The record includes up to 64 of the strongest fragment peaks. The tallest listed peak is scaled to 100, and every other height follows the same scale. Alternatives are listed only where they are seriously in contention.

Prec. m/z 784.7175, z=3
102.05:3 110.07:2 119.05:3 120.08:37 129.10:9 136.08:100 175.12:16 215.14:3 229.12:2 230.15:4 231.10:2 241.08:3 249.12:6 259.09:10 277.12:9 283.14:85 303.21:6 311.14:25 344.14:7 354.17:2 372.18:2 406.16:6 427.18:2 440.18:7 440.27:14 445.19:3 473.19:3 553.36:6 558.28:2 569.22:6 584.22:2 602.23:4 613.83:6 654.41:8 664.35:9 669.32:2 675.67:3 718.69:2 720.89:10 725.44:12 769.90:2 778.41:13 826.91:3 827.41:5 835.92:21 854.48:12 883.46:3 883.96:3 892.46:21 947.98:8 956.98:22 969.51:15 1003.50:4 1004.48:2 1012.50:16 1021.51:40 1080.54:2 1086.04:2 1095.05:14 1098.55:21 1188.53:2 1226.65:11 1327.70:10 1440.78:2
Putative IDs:
  YFEEIDDLTKEDEATIHKR (very high)
Modified residues: none
Elemental formula: C103H158N26O37
Calculated mass: 2351.1281 Da
Error: +1.1 ppm
Residues the ladder does not order: none
Annotated peaks:
immonium E	102.05
immonium H	110.07
immonium F	120.08
immonium Y	136.08
y1	175.12
LT internal	215.14
ID internal	229.12
TK internal	230.15
EE-CO internal	231.10
EE-H2O internal	241.08
FE-CO internal	249.12
EE internal	259.09
FE internal	277.12
a2	283.14
y2	303.21
b2	311.14
IDD internal	344.14
EEI-H2O internal	354.17
EEI internal	372.18
FEE internal	406.16
b3	440.18
y3	440.27
DDLT internal	445.19
EIDD internal	473.19
y4	553.36
b4	569.22
y10++	613.83
y5	654.41
y11++	664.35
y12++	720.89
y6	725.44
y13-NH3++	769.90
y13++	778.41
y14-H2O++	826.91
y14-NH3++	827.41
y14++	835.92
y7	854.48
y15-H2O++	883.46
y15-NH3++	883.96
y15++	892.46
y16-H2O++	947.98
y16++	956.98
y8	969.51
y17-H2O++	1012.50
y17++	1021.51
y9-H2O	1080.54
y18-H2O++	1086.04
y18++	1095.05
y9	1098.55
y10	1226.65
y11	1327.70
y12	1440.78

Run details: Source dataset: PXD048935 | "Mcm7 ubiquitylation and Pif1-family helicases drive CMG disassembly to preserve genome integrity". The material is from Saccharomyces cerevisiae. Enzyme: trypsin. Spectra from Orbitrap Exploris 480.